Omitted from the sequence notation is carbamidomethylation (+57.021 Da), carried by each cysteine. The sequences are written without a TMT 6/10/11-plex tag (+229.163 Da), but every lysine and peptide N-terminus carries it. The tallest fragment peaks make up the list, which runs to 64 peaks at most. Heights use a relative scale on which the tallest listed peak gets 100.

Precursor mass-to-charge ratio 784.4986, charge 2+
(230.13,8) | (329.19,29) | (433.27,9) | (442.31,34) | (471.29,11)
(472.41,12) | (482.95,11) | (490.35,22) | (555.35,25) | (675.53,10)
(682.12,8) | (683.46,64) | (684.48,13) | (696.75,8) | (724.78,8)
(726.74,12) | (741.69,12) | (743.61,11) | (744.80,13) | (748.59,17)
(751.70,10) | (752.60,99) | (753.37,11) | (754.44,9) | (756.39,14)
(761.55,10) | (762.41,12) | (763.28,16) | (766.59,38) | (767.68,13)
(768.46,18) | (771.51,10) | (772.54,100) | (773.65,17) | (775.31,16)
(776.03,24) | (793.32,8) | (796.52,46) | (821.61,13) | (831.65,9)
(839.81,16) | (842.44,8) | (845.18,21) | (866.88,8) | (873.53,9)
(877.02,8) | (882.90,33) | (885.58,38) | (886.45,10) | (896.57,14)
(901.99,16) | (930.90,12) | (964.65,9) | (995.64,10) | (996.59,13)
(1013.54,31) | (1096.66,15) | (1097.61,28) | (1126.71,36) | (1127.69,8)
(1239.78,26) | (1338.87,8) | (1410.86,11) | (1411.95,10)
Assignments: 433.27 = y2 | 490.35 = y3 | 675.53 = y5 | 772.54 = y6 | 885.58 = y7 | 1013.54 = y8 | 1126.71 = y9 | 1239.78 = y10 | 329.19 = b1 | 442.31 = b2 | 555.35 = b3 | 683.46 = b4 | 796.52 = b5 | 964.65 = b7 | 996.59 = y8-NH3 | 684.48 = b4 isotope | 773.65 = y6 isotope | 886.45 = y7 isotope | 1127.69 = y9 isotope
Match: VIIQLPANGGK [0.99]
Modified residues: only the fixed ones; Molecular formula: C66[13C]8H128N16[15N]2O18; Calculated monoisotopic mass: 1566.9863 Da; Precursor mass error: -2.3 ppm; Protein: Thrombospondin type-1 domain-containing protein 7A (Thsd7a, Q69ZU6); Protein positions: 791-801; Protein's organism: Mus musculus; Measured neutral mass: 1566.983 Da; Order not shown by the fragments: G10-K11

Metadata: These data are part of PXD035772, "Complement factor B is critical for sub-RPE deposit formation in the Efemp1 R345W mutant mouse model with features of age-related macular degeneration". Species: Mus musculus. Protease for the digest: trypsin. How were the spectra acquired? On Orbitrap Fusion Lumos, using CID. Fragments were measured at unit resolution, so match them within 0.5 m/z.